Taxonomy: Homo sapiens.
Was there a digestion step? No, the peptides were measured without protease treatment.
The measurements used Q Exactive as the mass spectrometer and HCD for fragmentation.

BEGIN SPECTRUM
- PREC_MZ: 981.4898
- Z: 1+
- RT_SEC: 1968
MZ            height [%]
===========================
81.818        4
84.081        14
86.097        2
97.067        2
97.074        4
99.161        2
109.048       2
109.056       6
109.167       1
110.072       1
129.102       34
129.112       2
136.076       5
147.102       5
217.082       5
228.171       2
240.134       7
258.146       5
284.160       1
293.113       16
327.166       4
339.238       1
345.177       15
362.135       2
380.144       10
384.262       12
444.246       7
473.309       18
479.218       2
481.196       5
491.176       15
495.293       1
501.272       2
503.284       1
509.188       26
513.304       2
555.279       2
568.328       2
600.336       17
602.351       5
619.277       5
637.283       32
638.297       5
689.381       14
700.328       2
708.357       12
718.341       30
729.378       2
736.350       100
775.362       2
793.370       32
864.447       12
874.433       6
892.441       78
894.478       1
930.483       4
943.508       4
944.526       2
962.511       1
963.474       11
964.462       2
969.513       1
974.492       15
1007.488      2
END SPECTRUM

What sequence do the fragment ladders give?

At charge 1+, a precursor m/z of 981.4898 gives a neutral mass of 980.483 Da.

y ions: C-terminus first, starting mass water plus a proton (19.018):
y(n) 473.309: +454.291 = an open gap
y(n) 602.351: +129.042 = E
y(n) 689.381: +87.030 = S
MH+ minus the last y ion: 292.11 = a gap that may be E + Y (this step gives no order)

b series (read from the N-terminus; start 1.007, a proton):
b2 293.113: +292.106 = a gap that may be E + Y (this step gives no order)
b3 380.144: +87.031 = S
b4 509.188: +129.044 = E
b5 637.283: +128.095 = K
b6 736.350: +99.067 = V
b7 793.370: +57.020 = G
b8 892.441: +99.071 = V
Mass difference, last b ion to MH+ minus H2O: 71.04 = A

Sequence with mass gaps: [292.106 Da]SEKVGVA.

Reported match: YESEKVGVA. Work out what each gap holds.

292.106: YE, 292.106 by calculation
The whole peptide comes to 980.481 Da, against 980.483 measured.

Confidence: 0.99
Fragment matches: 84.081 is imm(K-NH3); 136.076 is imm(Y); 217.082 is internal ES; 228.171 is internal KV; 240.134 is internal EK-H2O; 258.146 is internal EK; 293.113 is b2; 327.166 is internal SEK-H2O; 345.177 is internal SEK; 380.144 is b3; 384.262 is internal KVGV; 444.246 is internal SEKV; 473.309 is y5; 481.196 is a4; 491.176 is b4-H2O; 509.188 is b4; 602.351 is y6; 619.277 is b5-H2O; 637.283 is b5; 689.381 is y7; 708.357 is a6; 718.341 is b6-H2O; 736.350 is b6; 775.362 is b7-H2O; 793.370 is b7; 864.447 is a8; 874.433 is b8-H2O; 892.441 is b8; 963.474 is prec-H2O; 964.462 is prec-NH3